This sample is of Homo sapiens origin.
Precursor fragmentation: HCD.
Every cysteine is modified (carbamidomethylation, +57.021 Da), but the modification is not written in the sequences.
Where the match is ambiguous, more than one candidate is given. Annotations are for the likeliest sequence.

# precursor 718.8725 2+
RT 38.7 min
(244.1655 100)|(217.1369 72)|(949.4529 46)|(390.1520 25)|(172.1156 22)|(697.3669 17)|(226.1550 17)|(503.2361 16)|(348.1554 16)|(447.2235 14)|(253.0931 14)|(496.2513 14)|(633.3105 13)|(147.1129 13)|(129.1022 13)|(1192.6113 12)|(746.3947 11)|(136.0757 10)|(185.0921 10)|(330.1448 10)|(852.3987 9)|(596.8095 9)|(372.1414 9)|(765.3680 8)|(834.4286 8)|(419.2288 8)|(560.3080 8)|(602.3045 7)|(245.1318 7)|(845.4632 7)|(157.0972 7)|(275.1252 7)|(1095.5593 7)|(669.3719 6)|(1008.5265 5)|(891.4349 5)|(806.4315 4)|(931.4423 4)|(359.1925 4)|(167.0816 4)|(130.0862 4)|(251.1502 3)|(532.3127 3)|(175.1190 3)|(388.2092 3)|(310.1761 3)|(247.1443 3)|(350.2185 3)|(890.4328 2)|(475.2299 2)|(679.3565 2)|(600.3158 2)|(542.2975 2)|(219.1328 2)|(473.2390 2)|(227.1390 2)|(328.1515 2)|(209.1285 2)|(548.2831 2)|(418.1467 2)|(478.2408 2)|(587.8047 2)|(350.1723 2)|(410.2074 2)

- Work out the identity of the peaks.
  [(147.1129, "y1+"), (244.1655, "y2+"), (359.1925, "y3+"), (496.2513, "y4+"), (633.3105, "y5+"), (746.3947, "y6+"), (845.4632, "y7+"), (1008.5265, "y8+"), (1095.5593, "y9+"), (548.2831, "y9++"), (1192.6113, "y10+"), (596.8095, "y10++"), (245.1318, "b2+"), (129.1022, "y1-H2O+"), (130.0862, "y1-NH3+"), (226.1550, "y2-H2O+"), (227.1390, "y2-NH3+"), (478.2408, "y4-H2O+"), (587.8047, "y10-H2O++"), (217.1369, "a2+"), (157.0972, "int. PS-CO"), (167.0816, "int. PS-H2O"), (185.0921, "int. PS"), (251.1502, "int. LH"), (253.0931, "int. HD"), (275.1252, "int. HH"), (330.1448, "int. PSY-H2O"), (348.1554, "int. PSY"), (350.1723, "int. SYV"), (350.2185, "int. VLH"), (388.2092, "int. LHH"), (390.1520, "int. HHD"), (447.2235, "int. PSYV"), (503.2361, "int. LHHD"), (560.3080, "int. PSYVL"), (697.3669, "int. PSYVLH"), (136.0757, "immonium Y")]

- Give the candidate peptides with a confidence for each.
  MIPSYVLHHDPK, very strong

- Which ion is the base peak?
  m/z 244.1655 is y2+: the last 2 residues (PK), charge 1+.

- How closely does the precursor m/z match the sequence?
  We calculate m/z 718.8714, so the error is +1.6 ppm.